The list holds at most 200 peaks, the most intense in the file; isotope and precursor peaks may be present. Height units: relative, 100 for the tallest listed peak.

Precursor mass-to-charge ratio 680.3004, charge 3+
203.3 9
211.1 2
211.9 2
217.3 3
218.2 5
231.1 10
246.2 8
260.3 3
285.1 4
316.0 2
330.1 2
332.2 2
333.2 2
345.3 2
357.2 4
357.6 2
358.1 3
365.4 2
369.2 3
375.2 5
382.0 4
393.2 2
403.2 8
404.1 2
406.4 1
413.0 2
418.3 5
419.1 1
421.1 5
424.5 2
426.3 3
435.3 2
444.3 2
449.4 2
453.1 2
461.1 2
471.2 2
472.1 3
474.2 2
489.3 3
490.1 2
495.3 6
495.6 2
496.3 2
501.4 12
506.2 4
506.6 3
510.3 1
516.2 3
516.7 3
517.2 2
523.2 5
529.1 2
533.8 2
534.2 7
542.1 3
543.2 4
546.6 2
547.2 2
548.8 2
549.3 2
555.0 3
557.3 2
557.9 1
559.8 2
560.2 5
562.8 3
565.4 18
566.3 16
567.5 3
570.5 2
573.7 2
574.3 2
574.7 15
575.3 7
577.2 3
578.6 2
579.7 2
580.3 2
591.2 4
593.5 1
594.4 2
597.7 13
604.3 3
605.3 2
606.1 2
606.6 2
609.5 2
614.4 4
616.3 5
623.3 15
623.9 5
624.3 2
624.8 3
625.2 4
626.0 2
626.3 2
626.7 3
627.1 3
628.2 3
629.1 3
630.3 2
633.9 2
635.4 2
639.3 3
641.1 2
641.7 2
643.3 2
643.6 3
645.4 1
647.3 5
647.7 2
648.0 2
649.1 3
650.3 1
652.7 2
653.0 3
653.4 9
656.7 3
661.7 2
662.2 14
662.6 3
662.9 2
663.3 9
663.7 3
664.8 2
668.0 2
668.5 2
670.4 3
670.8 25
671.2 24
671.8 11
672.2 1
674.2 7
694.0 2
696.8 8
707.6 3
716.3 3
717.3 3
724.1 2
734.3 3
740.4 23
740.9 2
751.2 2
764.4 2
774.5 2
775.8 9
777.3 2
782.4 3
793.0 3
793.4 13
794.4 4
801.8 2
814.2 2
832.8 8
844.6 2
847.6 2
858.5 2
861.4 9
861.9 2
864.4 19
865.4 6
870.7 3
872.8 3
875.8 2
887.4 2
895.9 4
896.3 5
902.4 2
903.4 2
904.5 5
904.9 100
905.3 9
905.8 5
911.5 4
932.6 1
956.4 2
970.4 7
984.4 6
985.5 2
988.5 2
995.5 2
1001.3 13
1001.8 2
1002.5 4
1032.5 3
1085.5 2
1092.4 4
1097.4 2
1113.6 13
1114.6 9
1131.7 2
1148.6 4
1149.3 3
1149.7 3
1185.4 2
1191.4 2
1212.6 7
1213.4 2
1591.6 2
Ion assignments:
ion	m/z
y2	218.2
y5	591.2
y6	793.4
y7	864.4
y9	1092.4
y11++	653.4
y13++	740.4
y14++	775.8
y16++	861.4
y16+++	574.7
y17++	904.9
b2	231.1
b4	375.2
b5	489.3
b6	560.2
b7	647.3
b8	734.3
a2	203.3
y6 isotope	794.4
y7 isotope	865.4
Putative peptide: VMSGNASSGRPMAW(ox)EEDAK (prob. 65%); VMSGNASSGRPM(ox)AWEEDAK (prob. 35%)
The doubt is over which residue is modified.
Source protein: Glutathione transferase (AB1Y20_019016, A0AB34JQ96)
Location: 35-53
Neutral mass: 2037.879 Da

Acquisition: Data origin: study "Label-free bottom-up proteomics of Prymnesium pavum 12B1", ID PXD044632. In terms of species, the sample is from Prymnesium parvum. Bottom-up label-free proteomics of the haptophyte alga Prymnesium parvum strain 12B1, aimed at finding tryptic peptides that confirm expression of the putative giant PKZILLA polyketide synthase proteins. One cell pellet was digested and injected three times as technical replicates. The sample: strain: 12B1; material: lyophilized cell pellet; extract: tryptic peptides (urea/SDS lysate). The enzyme used for digestion was trypsin. Instrument used: Orbitrap Fusion. Fragmentation used: CID. The fragment scans are low resolution (about ±0.5 m/z).